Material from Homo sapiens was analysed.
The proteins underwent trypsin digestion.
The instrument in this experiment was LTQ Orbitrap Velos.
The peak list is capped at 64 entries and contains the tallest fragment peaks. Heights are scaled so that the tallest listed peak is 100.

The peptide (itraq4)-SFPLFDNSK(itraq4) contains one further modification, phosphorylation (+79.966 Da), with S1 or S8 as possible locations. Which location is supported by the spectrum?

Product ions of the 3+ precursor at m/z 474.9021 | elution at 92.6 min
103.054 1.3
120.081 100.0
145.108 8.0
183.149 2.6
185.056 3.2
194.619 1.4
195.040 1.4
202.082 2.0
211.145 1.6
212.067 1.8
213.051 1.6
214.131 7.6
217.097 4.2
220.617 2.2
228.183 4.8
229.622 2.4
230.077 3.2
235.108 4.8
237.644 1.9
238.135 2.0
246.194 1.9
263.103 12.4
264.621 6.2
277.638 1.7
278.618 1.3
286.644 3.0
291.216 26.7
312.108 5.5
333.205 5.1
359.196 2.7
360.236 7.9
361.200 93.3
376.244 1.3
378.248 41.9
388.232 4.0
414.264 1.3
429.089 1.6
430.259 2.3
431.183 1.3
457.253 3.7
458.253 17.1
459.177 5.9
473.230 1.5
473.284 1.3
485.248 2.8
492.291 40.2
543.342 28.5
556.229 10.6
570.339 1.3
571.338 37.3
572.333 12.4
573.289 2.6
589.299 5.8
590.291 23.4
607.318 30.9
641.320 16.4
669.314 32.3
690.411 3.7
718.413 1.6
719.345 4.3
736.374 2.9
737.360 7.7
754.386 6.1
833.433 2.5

Supporting ion data: y(2) at 378.248, y(3) at 492.291 and b(4) at 669.314. Fit: S1, not S8. The modification is on S1: (itraq4)-S(ph)FPLFDNSK(itraq4).

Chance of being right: 99%
Assigned peaks: 120.081 -> imm. F, 145.108 -> intact tag, 183.149 -> int PL-CO, 202.082 -> int NS, 211.145 -> int PL, 230.077 -> int DN, 235.108 -> int FD-CO, 237.644 -> y(3)-H2O(2+), 238.135 -> y(3)-NH3(2+), 263.103 -> int FD, 291.216 -> y(1), 312.108 -> b(1), 360.236 -> y(2)-H2O, 361.200 -> b(2)-H3PO4, 378.248 -> y(2), 431.183 -> a(2), 458.253 -> b(3)-H3PO4, 459.177 -> b(2), 492.291 -> y(3), 556.229 -> b(3), 571.338 -> b(4)-H3PO4, 590.291 -> y(4)-NH3, 607.318 -> y(4), 641.320 -> a(4), 669.314 -> b(4), 736.374 -> y(5)-H2O, 737.360 -> y(5)-NH3, 754.386 -> y(5), 833.433 -> b(6)-H3PO4